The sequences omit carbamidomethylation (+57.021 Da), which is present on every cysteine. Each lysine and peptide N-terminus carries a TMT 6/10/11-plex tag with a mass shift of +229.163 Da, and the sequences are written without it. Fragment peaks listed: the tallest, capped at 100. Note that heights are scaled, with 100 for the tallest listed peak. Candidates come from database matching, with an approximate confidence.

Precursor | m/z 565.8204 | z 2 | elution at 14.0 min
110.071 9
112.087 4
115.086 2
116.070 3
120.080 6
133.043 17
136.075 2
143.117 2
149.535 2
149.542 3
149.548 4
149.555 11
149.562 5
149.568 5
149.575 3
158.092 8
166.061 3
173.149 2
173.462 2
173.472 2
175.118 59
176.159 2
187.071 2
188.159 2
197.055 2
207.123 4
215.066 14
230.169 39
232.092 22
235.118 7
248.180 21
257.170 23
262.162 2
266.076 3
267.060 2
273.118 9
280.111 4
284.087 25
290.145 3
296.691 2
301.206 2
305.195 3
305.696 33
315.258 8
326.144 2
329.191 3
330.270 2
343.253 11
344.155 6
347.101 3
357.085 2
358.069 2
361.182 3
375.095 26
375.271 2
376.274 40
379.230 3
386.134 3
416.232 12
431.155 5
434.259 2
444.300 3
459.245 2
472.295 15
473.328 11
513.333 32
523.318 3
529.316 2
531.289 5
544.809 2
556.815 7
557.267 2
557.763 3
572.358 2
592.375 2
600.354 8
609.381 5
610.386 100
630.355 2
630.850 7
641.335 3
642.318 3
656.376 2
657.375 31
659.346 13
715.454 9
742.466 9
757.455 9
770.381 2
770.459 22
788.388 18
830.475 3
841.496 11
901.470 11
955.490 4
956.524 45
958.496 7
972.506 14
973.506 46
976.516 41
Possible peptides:
1. LEQGIADR (99%)
PTMs: only the fixed ones; Chemical formula: C45[13C]4H84N13[15N]O16; Matched intensity: 34%; Cleavages seen: 7 of 7; Source protein: RNA splicing factor PRP9-like protein (CTHT_0027610, G0S767); Protein positions: 16-23; Measured neutral mass: 1129.626 Da; Residues the ladder does not order: none
Fragment ions:
| m/z | ion |
|---|---|
| 112.087 | imm(R-NH3) |
| 158.092 | y1-NH3 |
| 175.118 | y1 |
| 230.169 | tag ion |
| 273.118 | y2-NH3 |
| 290.145 | y2 |
| 315.258 | a1 |
| 343.253 | b1 |
| 344.155 | y3-NH3 |
| 361.182 | y3 |
| 444.300 | a2 |
| 472.295 | b2 |
| 531.289 | y5 |
| 556.815 | precursor-H2O++ |
| 572.358 | a3 |
| 600.354 | b3 |
| 641.335 | y6-H2O |
| 642.318 | y6-NH3 |
| 657.375 | b4 |
| 659.346 | y6 |
| 742.466 | a5 |
| 770.381 | y7-H2O |
| 770.459 | b5 |
| 788.388 | y7 |
| 841.496 | b6 |
| 956.524 | b7 |

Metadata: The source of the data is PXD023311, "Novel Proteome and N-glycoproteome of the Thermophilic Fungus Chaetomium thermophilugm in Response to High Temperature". Source organism: Thermochaetoides thermophila. Sample details: strain: CGMCC 3.17990; material: mycelium; medium: CCM medium; time: 3 days growth; temperature: 30, 50 and 55 °C mixed in one TMT set; fraction: 8. Cleavage enzyme: trypsin. The peptide ions were fragmented by HCD; the mass spectrometer was Q Exactive Plus.